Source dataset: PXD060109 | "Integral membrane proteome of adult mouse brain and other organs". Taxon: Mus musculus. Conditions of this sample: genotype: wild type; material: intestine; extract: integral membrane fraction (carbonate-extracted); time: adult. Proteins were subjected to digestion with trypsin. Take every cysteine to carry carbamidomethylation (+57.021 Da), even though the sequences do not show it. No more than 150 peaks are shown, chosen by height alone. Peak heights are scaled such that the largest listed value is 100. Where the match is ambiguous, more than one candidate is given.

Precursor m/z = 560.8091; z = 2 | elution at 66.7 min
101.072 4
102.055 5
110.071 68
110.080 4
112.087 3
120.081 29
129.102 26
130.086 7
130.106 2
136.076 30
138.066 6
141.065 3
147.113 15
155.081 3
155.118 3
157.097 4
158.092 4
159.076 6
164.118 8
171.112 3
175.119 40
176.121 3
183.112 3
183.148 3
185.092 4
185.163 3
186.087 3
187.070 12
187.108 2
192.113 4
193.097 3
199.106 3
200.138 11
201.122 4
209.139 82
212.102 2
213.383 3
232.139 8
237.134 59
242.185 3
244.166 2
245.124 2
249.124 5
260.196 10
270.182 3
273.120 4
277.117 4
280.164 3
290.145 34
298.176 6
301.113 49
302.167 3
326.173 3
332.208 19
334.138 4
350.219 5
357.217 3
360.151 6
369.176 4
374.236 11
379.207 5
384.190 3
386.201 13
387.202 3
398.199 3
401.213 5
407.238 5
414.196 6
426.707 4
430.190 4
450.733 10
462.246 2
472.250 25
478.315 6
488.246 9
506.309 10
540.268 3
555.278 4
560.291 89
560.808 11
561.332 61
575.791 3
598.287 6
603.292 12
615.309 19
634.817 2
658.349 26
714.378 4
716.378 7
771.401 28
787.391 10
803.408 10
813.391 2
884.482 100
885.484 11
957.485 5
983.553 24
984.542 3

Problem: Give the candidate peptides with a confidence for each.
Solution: HVLGVPLDDR
Estimated confidence: almost certain
Competing matches: -

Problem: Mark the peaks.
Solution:
immonium H	110.071
immonium R-NH3	112.087
internal GV-CO	129.102
internal GV-CO isotope	130.106
internal GV	157.097
y1-NH3	158.092
internal LG	171.112
y1	175.119
y1 isotope	176.121
a2	209.139
b2	237.134
internal VLG	270.182
y2-NH3	273.120
y2	290.145
internal PLD	326.173
b3-H2O	332.208
b3	350.219
y7(2+)	386.201
b4	407.238
a5	478.315
b5	506.309
precursor(2+)	560.808
y5-NH3	598.287
y5	615.309
y6	714.378
y7	771.401
y8	884.482
y8 isotope	885.484
y9	983.553

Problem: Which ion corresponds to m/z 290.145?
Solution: The ion at m/z 290.145 is y2, corresponding to the last 2 residues (DR), charge 1+.

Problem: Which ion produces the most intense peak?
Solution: The signal at m/z 884.482 is annotated y8: the last 8 residues (LGVPLDDR), charge 1+.

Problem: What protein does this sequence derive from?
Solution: Solute carrier family 2, facilitated glucose transporter member 2 (Slc2a2, P14246), residues 44 to 53.

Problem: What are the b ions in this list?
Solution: b2, b3, b4 and b5.